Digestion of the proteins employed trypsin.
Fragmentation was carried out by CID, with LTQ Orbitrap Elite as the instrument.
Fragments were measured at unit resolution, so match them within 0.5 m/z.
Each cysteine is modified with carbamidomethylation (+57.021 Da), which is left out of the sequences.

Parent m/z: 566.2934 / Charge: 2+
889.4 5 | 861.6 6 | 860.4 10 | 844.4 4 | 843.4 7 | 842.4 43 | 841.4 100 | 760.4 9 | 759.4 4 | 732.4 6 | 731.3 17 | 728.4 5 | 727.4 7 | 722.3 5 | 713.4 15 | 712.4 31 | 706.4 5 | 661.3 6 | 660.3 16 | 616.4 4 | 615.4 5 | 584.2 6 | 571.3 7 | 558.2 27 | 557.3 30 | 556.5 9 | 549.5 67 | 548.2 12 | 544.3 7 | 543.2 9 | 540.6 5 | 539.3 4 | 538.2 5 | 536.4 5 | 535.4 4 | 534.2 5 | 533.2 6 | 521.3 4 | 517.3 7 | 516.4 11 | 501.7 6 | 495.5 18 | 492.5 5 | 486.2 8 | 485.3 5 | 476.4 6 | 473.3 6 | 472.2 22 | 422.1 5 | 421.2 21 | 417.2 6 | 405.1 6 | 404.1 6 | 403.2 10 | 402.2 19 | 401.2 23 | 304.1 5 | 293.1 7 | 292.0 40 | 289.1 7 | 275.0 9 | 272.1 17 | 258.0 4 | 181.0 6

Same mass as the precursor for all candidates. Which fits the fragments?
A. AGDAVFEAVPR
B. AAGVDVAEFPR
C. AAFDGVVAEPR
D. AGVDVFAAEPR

It is C, AAFDGVVAEPR.

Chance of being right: 0.99
Matched peaks: y3 at 401.2; y4 at 472.2; y5 at 571.3; y7 at 727.4; y8 at 842.4; y9^2+ at 495.5; b4 at 405.1; b7 at 660.3; b8 at 731.3; b9 at 860.4; y9-18^2+ at 486.2; b6-18 at 543.2; a6 at 533.2; b3-18 or y2 at 272.1; precursor-18^2+ at 557.3; y4 M+1 at 473.3; b7 M+1 at 661.3; b8 M+1 at 732.4; y8 M+1 at 843.4